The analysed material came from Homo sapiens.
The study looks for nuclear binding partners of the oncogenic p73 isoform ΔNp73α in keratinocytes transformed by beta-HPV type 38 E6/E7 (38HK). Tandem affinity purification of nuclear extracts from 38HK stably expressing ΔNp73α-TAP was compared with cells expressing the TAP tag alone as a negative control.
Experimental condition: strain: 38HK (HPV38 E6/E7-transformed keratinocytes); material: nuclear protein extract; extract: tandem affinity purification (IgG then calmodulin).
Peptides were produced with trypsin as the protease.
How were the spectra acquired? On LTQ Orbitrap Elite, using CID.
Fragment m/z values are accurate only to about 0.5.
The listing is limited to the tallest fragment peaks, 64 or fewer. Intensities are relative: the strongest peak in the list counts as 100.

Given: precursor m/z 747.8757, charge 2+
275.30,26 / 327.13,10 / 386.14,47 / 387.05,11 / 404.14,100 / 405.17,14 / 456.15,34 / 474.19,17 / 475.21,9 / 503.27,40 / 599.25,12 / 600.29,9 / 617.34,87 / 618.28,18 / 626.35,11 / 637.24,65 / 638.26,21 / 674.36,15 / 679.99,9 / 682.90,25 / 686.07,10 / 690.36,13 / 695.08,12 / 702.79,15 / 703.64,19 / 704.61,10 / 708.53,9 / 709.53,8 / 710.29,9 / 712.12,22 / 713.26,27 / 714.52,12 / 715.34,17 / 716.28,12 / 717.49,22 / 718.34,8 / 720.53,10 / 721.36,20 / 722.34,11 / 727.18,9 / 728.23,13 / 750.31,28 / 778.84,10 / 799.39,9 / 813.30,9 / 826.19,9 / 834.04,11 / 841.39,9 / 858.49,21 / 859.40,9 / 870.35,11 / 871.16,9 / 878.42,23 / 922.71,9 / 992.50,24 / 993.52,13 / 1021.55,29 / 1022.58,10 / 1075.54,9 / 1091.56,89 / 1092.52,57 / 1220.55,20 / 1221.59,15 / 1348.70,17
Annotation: 404.14 (y3), 1091.56 (b9), 617.34 (y5), 637.24 (b5), 1092.52 (b9 13C), 503.27 (y4), 456.15 (b4-H2O), 1021.55 (y8), 750.31 (b6), 275.30 (y2), 682.90 (y11++), 992.50 (b8), 878.42 (b7), 638.26 (b5 13C), 858.49 (y7), 1220.55 (b10), 618.28 (y5 13C), 474.19 (b4), 1348.70 (b11), 1221.59 (b10 13C), 405.17 (y3 13C), 993.52 (b8 13C), 626.35 (y10++), 1022.58 (y8 13C), 327.13 (b3-H2O), 841.39 (y7-NH3), 859.40 (y7 13C)
Candidate: [+43.0058]-SLTEYLQNVEQK
Estimated confidence: 0.90
Modified residues: carbamylation on the N-terminus; Molecular formula: C64H103N17O24; Share of listed intensity explained: 63%; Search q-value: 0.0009; Protein: Kinesin-1 heavy chain (KIF5B, P33176); Residues: 645-656; Measured neutral mass: 1493.737 Da; Residues the ladder does not order: T3-E4